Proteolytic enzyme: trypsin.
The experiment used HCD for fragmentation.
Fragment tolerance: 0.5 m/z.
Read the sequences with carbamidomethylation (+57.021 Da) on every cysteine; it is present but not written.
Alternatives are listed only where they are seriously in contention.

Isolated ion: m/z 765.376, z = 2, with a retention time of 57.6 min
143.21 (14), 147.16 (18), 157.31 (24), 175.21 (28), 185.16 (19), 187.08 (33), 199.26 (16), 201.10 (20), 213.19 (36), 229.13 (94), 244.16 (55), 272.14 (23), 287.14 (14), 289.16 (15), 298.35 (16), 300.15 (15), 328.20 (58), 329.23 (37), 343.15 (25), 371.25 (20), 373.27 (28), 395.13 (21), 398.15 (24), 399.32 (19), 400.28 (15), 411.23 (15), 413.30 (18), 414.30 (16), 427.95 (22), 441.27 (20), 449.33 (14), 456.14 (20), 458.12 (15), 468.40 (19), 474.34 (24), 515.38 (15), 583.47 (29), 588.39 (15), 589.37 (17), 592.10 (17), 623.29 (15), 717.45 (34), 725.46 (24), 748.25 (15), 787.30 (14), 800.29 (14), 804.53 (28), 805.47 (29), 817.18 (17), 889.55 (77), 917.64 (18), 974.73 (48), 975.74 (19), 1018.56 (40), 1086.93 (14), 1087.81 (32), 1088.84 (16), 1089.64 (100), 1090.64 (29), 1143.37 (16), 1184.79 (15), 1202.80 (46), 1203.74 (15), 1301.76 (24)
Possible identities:
1) VEVIAEGDEDALNR 99%
Mods: none
Intensity explained: 43%
Bond coverage: 9 of 13
Observed mass: 1528.737 Da
Marked peaks: 1089.64: y10, 229.13: b2, 889.55: y8, 328.20: b3, 1202.80: y11, 1018.56: y9, 717.45: y6, 1090.64: y10 isotope, 175.21: y1, 157.31: y1-H2O, 1301.76: y12, 272.14: y2-NH3, 441.27: b4, 201.10: a2, 413.30: a4, 300.15: a3, 623.29: b6-H2O, 588.39: y5, 1203.74: y11 isotope, 289.16: y2